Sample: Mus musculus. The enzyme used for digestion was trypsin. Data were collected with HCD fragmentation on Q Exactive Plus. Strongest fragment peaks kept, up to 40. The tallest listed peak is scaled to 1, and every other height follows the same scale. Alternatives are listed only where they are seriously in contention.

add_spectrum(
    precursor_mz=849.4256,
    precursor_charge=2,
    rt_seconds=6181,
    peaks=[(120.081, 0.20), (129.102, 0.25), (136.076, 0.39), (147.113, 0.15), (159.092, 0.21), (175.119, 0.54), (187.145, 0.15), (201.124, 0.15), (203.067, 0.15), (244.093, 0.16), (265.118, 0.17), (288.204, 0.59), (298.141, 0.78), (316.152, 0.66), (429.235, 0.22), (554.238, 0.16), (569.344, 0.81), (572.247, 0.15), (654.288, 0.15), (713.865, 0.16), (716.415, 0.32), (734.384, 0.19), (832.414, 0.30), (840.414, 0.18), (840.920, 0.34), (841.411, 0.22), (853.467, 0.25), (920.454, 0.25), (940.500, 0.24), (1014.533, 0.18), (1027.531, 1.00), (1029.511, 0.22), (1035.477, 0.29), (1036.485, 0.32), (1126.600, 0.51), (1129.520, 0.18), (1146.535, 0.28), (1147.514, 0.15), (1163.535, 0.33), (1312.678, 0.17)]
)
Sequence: EAANWVSSHFPSPIR [confident]
Calculated monoisotopic mass: 1696.8322 Da; Error: +2.6 ppm; Intensity explained: 49%; Source protein: DNA polymerase delta catalytic subunit (Pold1, P52431); Organism: Mus musculus; Neutral mass: 1696.837 Da; Order taken from the database: E1-A3, P11-P13
Identified fragments:
- immonium F, 120.081
- immonium W, 159.092
- y1, 175.119
- y2, 288.204
- b5-H2O, 554.238
- y5, 569.344
- b5, 572.247
- b6-NH3, 654.288
- y12(2+), 713.865
- y6, 716.415
- prec-H2O(2+), 840.414
- prec-NH3(2+), 840.920
- y7, 853.467
- y8, 940.500
- y9, 1027.531
- y10, 1126.600
- y11, 1312.678